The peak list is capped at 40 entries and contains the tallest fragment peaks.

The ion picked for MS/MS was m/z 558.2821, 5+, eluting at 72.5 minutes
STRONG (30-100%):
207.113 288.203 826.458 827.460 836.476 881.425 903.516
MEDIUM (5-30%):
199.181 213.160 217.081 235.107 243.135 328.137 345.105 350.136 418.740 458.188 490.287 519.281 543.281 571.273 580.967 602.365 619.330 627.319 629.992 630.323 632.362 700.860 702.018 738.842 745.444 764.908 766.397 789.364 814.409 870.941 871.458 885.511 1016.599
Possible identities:
- INDDLISEFPDKFGSC(pam)VPHTTRPK (less likely)
Interpreted peaks:
345.11,internal NDD
418.74,y7^2+
458.19,b4
543.28,a5
571.27,b5
580.97,y15^3+
602.37,y5
627.32,y11^2+
629.99,y16^3+
630.32,y16^3+ iso1
700.86,y12^2+
702.02,y18^3+
764.91,y13^2+
836.48,y7
870.94,y15^2+

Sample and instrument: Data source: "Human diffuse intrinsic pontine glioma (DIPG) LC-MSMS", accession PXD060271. The sample originates from Homo sapiens. Experimental condition: material: cells; extract: anti-Flag immunoprecipitation. Digest: trypsin. Recorded with HCD fragmentation (instrument: Q Exactive HF).